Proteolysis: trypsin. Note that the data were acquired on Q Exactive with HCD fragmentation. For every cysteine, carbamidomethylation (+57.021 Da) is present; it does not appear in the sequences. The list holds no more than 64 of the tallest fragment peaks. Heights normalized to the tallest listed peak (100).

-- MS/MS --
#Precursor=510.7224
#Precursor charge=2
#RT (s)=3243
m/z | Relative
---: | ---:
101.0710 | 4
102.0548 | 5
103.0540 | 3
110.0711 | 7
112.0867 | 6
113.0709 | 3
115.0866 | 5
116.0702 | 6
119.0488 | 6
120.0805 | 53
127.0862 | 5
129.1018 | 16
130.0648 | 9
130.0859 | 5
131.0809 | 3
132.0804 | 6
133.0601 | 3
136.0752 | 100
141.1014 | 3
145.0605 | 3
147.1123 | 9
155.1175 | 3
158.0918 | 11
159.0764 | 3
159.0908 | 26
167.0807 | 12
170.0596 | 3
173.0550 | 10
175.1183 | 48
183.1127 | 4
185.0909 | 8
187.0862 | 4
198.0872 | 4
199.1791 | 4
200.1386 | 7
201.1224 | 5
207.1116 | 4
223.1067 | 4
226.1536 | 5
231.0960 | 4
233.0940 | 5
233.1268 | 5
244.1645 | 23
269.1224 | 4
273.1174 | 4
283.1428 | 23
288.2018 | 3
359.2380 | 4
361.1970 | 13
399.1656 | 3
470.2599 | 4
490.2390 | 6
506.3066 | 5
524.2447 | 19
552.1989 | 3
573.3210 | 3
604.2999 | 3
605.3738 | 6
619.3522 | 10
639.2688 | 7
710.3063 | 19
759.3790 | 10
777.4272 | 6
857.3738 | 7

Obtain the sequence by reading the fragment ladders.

At charge 2+, a precursor m/z of 510.7224 gives a neutral mass of 1019.430 Da.

With water plus a proton (19.018) as the starting point, the y ladder from the C-terminus reads:
y1 175.1183: +156.1005 = R
y ion 524.2447: +349.1264 = maybe W + Y; order not shown
y ion 639.2688: +115.0241 = D
y ion 710.3063: +71.0375 = A
y ion 857.3738: +147.0675 = F
End of the y ladder to MH+: 163.06 = Y

Putting the steps together: YFAD<gap 349.1264>R. This is not a full sequence.

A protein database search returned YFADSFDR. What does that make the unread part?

349.1264 Da is SFD, whose residues add up to 349.127.
The peptide's calculated mass is 1019.435 Da.

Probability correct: 0.99
Fragment assignments: 175.1183 -> y1 +R | 524.2447 -> y4 +SFD | 639.2688 -> y5 +D | 710.3063 -> y6 +A | 857.3738 -> y7 +F | 158.0918 -> y1-NH3 | 273.1174 -> y2-NH3 | 283.1428 -> a2 | 112.0867 -> immonium R-NH3 | 120.0805 -> immonium F | 136.0752 -> immonium Y